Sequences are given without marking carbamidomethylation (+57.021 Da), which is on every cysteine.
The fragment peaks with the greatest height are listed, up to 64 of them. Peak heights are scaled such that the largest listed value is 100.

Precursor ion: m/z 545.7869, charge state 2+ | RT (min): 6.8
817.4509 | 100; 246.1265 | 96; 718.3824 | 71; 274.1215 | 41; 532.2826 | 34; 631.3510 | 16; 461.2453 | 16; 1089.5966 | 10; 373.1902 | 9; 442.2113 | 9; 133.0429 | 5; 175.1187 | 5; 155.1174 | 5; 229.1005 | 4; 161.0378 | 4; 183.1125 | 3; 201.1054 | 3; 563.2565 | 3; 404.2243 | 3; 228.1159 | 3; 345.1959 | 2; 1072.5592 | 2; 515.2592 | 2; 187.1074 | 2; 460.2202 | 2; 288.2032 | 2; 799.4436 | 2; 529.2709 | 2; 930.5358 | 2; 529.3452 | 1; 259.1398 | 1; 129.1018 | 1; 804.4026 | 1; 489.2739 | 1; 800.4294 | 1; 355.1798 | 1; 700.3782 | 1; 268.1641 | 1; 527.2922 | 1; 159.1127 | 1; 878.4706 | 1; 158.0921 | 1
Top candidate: CIVSVAGGATR, probability 99%
PTMs: only the fixed ones | Chemical formula: C44H79N15O15S | Mass error: -0.8 ppm | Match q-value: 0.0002 | Observed mass: 1089.559 Da | Residues whose order the peaks leave open: G8-T10
Peaks accounted for:
817.4509 | 100 (y9); 246.1265 | 96 (a2); 718.3824 | 71 (y8); 274.1215 | 41 (b2); 532.2826 | 34 (y6); 631.3510 | 16 (y7); 461.2453 | 16 (y5); 1089.5966 | 10 (?); 373.1902 | 9 (b3); 442.2113 | 9 (b4-18); 133.0429 | 5 (a1); 175.1187 | 5 (y1); 155.1174 | 5 (?); 229.1005 | 4 (?); 161.0378 | 4 (?); 183.1125 | 3 (?); 201.1054 | 3 (?); 563.2565 | 3 (?); 404.2243 | 3 (y4); 228.1159 | 3 (?); 345.1959 | 2 (a3); 1072.5592 | 2 (?); 515.2592 | 2 (y6-17); 187.1074 | 2 (internal VS); 460.2202 | 2 (b4); 288.2032 | 2 (?); 799.4436 | 2 (y9-18); 529.2709 | 2 (?); 930.5358 | 2 (y10); 529.3452 | 1 (?); 259.1398 | 1 (y2-17); 129.1018 | 1 (?); 804.4026 | 1 (?); 489.2739 | 1 (?); 800.4294 | 1 (y9-17); 355.1798 | 1 (b3-18); 700.3782 | 1 (y8-18); 268.1641 | 1 (?); 527.2922 | 1 (?); 159.1127 | 1 (internal VS-28); 878.4706 | 1 (?); 158.0921 | 1 (y1-17)

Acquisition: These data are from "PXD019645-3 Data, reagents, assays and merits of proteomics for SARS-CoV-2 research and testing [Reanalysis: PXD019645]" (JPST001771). Digest: trypsin. Recorded on Orbitrap Fusion Lumos.